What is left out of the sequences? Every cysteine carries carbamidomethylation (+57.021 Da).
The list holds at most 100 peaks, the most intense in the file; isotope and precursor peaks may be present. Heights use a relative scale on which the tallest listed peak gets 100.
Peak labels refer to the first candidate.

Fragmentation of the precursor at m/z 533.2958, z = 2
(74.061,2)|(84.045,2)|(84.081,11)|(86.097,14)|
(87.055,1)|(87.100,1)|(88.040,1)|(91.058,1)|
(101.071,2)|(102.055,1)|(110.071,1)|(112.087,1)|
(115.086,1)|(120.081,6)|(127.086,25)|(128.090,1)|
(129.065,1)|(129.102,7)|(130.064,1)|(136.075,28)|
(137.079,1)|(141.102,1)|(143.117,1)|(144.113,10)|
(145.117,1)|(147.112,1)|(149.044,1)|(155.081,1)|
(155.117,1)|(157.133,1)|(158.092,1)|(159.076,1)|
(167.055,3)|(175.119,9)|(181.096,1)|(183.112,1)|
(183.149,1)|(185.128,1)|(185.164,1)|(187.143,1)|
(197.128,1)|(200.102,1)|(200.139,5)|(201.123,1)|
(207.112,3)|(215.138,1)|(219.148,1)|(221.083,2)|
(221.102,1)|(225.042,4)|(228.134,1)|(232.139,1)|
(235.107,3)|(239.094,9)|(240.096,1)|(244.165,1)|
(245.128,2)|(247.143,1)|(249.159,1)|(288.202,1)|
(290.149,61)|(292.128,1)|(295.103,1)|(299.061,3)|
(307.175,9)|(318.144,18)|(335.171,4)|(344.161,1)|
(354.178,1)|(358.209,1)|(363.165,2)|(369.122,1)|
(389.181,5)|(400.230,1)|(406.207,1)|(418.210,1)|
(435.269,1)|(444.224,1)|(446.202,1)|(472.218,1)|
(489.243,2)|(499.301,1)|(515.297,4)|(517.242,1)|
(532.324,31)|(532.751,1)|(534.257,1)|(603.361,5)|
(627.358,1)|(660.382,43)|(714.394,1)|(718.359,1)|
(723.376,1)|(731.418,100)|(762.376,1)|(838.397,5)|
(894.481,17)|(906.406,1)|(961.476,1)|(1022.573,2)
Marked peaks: 731.418 is y7 | 660.382 is y6 | 136.075 is immonium Y | 318.144 is b2-NH3 | 894.481 is y8 | 86.097 is immonium L/I | 144.113 is a1 | 175.119 is y1 | 307.175 is a2 | 120.081 is immonium F | 389.181 is b3-NH3 | 603.361 is y5 | 515.297 is y4-NH3 | 335.171 is b2 | 235.107 is internal YA | 207.112 is internal YA-CO | 245.128 is internal PF | 101.071 is internal AG-CO | 363.165 is internal YAGA | 137.079 is immonium Y+i | 129.065 is internal AG | 406.207 is b3 | 288.202 is y2 | 200.102 is internal AGA | 517.242 is b5-NH3 | 446.202 is b4-NH3 | 714.394 is y7-NH3 | 435.269 is y3 | 292.128 is internal YAG | 358.209 is internal PFL | 158.092 is y1-NH3 | 87.100 is immonium L/I+i | 112.087 is immonium R-NH3 | 145.117 is a1+i
Peptide candidates:
1. K[Carbamyl]YAGAPFLR, 0.85
Mods: carbamylation on K1
Chemical formula: C50H76N14O12
Error: +0.3 ppm
Matched intensity: 58%
Protein: Fructose-bisphosphate aldolase (fba, Q9I5Y1)
Position in protein: 55-63
Organism: Pseudomonas aeruginosa

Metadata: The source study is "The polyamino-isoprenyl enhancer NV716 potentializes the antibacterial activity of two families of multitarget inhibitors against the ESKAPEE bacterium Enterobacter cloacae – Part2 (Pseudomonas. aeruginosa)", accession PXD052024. This sample is of Pseudomonas aeruginosa BWHPSA046 origin. Sample details: strain: PAO1; material: total cell lysate; extract: streptavidin enrichment of desthiobiotin-clicked proteins. Digested with trypsin. The data come from Q Exactive Plus. Fragments with a clear isotope pattern were recalculated as singly charged ions.